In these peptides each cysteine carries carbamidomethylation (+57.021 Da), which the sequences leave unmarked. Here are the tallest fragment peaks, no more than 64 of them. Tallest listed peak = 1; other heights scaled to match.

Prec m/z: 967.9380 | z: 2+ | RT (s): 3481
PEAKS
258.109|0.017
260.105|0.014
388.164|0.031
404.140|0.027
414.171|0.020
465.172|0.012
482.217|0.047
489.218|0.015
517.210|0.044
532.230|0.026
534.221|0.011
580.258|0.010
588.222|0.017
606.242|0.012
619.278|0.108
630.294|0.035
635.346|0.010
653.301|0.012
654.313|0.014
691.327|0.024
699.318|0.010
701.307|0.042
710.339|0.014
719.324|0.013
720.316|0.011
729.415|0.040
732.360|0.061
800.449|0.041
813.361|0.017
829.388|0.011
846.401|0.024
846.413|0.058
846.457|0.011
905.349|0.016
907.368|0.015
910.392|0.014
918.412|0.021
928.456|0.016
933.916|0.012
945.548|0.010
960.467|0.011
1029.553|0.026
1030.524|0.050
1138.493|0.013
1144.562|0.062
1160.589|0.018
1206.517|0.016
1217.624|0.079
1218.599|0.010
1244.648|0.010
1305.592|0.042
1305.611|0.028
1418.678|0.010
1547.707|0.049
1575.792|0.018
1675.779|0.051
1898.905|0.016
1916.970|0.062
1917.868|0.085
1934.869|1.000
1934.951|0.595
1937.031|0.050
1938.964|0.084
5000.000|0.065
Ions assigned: 260.105: b2; 388.164: b3; 482.217: y3; 517.210: b4; 619.278: y4; 630.294: b5; 653.301: y10^2+; 732.360: y5; 829.388: y6-NH3; 846.401: y6; 905.349: b7; 918.412: y14^2+; 1030.524: y8; 1305.592: y10; 1418.678: y11; 1547.707: y12; 1675.779: y13; 1934.869: precursor
Peptide call: VCQELCDALNIHCFR - 99%
Modified residues: only the fixed ones
Formula: C80H127N25O25S3
Calculated monoisotopic mass: 1933.8597 Da
Error: +0.9 ppm
Matched intensity: 48%
Bonds covered: 10 of 14
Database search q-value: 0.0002
Neutral mass: 1933.861 Da
Order not shown by the fragments: C6-D7, A8-L9, C13-R15

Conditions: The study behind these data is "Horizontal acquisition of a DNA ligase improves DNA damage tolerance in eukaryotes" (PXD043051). The sample was taken from Adineta vaga. Recorded for this sample: material: whole animal soluble protein extract. The proteins were cleaved with trypsin. The measurements were made on timsTOF Pro.